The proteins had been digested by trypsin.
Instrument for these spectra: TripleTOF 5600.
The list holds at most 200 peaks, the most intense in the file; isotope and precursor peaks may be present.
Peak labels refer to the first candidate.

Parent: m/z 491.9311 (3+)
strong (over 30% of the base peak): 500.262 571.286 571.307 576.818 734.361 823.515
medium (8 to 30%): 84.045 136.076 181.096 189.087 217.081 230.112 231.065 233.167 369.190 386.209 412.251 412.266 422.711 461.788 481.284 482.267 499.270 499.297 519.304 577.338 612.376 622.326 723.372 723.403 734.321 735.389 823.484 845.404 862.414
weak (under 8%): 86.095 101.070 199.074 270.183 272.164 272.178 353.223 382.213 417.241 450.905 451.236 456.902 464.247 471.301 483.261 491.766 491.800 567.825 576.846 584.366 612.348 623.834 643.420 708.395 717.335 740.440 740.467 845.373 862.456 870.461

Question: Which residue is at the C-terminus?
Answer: That is arginine (R).

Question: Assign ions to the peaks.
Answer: 734.361 is y6 | 571.286 is y5 | 500.262 is y4 | 499.297 is b5 | 723.403 is b7-17 | 862.414 is y7 | 230.112 is b2 | 612.376 is b6 | 482.267 is b5-17 | 845.404 is y7-17 | 386.209 is b4 | 481.284 is b5-18 | 136.076 is immonium Y | 369.190 is y3-17 | 84.045 is immonium Q-17 | 717.335 is y6-17 | 86.095 is immonium L/I | 272.178 is y2 | 740.440 is b7 | 270.183 is VGL internal | 101.070 is immonium Q

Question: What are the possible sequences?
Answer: TQVGLIQYANNPR (high, 99%)

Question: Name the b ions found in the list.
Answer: b2, b4, b5, b6 and b7.